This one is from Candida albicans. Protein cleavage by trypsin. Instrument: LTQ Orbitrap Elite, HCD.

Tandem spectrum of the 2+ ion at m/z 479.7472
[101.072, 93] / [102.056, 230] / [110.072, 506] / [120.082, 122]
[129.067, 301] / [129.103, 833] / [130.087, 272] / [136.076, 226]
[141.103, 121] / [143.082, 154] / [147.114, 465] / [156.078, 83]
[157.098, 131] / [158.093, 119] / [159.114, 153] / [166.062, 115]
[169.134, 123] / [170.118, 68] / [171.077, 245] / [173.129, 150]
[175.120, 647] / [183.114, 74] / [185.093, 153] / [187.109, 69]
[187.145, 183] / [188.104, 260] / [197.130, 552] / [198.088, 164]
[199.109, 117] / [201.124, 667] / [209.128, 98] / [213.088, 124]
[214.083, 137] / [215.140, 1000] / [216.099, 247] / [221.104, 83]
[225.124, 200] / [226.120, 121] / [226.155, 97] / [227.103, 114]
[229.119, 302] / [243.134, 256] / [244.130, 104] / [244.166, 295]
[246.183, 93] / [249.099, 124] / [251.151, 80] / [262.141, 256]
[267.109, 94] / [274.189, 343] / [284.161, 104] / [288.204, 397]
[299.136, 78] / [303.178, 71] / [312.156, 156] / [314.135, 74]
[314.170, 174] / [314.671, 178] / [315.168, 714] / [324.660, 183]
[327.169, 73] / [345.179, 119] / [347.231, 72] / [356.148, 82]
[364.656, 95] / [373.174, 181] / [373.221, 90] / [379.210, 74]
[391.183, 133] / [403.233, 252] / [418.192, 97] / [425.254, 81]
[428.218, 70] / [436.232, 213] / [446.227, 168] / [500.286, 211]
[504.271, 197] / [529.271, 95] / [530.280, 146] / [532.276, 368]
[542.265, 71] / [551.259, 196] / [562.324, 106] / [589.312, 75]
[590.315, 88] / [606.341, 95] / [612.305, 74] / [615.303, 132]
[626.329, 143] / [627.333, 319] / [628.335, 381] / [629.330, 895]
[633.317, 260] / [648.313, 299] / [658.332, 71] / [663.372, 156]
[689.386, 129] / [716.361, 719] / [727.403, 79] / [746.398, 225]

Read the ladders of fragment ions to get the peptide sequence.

Precursor record: m/z 479.7472 | charge 2+ | neutral mass 957.480 Da.

y series, read from the C-terminus, beginning at water plus a proton (19.018):
y1 175.120: +156.102 = R
y2 274.189: +99.069 = V
y3 403.233: +129.044 = E
y4 532.276: +129.043 = E
y5 629.330: +97.054 = P
y6 716.361: +87.031 = S
From the last y ion to the intact peptide (MH+): 242.13 = a gap that could be E + L/I, or K + N

Result: {242.13}SPEEVR, incomplete where a mass is shown.

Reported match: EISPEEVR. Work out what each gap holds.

Gap 242.13 -> EI (242.127)
Whole peptide: calculated 957.477 Da, measured 957.480.

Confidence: firm
Peak labels:
* 175.120 = y1+
* 274.189 = y2+
* 403.233 = y3+
* 532.276 = y4+
* 629.330 = y5+
* 315.168 = y5++
* 716.361 = y6+
* 243.134 = b2+
* 158.093 = y1-NH3+
* 612.305 = y5-NH3+
* 225.124 = b2-H2O+
* 312.156 = b3-H2O+
* 102.056 = a1+
* 215.140 = a2+
* 314.135 = internal SPE
* 356.148 = internal PEE